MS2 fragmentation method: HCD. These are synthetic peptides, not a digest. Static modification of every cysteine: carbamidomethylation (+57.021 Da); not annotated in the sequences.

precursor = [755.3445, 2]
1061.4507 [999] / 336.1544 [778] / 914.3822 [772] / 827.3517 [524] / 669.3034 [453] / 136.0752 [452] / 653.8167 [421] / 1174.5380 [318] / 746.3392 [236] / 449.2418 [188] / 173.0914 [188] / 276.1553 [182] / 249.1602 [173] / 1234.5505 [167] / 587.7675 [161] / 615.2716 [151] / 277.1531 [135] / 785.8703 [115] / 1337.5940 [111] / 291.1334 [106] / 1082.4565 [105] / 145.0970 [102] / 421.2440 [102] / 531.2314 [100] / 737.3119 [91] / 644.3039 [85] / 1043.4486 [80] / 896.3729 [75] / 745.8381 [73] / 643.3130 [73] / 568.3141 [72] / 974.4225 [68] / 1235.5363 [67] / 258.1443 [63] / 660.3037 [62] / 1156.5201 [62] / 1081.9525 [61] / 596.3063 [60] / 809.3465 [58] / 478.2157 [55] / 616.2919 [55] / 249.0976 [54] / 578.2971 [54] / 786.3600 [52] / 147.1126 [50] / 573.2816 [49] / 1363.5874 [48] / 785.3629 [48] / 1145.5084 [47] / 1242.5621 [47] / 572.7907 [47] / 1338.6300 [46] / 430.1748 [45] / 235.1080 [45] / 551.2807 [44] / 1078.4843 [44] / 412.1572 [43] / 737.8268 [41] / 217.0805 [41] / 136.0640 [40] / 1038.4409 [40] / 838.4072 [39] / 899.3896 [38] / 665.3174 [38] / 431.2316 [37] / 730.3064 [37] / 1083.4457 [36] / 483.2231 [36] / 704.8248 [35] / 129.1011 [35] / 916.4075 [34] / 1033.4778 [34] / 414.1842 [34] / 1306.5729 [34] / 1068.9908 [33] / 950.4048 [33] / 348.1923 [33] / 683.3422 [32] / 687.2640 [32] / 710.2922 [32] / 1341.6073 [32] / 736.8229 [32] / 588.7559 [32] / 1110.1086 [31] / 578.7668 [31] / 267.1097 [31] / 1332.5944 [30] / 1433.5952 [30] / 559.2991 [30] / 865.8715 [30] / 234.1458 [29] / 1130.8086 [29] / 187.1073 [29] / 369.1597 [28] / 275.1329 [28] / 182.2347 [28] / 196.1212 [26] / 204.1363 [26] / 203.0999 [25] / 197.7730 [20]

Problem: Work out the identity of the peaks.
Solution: 147.1126 [y1 +K], 276.1553 [y2 +E], 478.2157 [y4 +SD], 615.2716 [y5 +H], 730.3064 [y6 +D], 827.3517 [y7 +P], 414.1842 [y7 2+], 914.3822 [y8 +S], 1061.4507 [y9 +F], 531.2314 [y9 2+], 1174.5380 [y10 +L], 587.7675 [y10 2+], 1337.5940 [y11 +Y], 669.3034 [y11 2+], 704.8248 [y12 2+ +A], 173.0914 [b2 +TA], 336.1544 [b3 +Y], 449.2418 [b4 +L], 596.3063 [b5 +F], 683.3422 [b6 +S], 1234.5505 [b11], 1363.5874 [b12 +E], 129.1011 [y1-H2O], 258.1443 [y2-H2O], 809.3465 [y7-H2O], 896.3729 [y8-H2O], 1043.4486 [y9-H2O], 1156.5201 [y10-H2O], 578.7668 [y10-H2O 2+], 660.3037 [y11-H2O 2+], 431.2316 [b4-H2O], 578.2971 [b5-H2O], 665.3174 [b6-H2O], 145.0970 [a2], 421.2440 [a4], 568.3141 [a5], 746.3392 [precursor-H2O 2+], 235.1080 [internal-AY], 249.1602 [internal-YL-CO], 277.1531 [internal-YL], 348.1923 [internal-AYL], 136.0752 [imm Y]

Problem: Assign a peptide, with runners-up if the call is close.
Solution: TAYLFSPDHSDEK
Assignment confidence: firm

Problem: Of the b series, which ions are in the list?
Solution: b2, b3, b4, b5, b6, b11 and b12.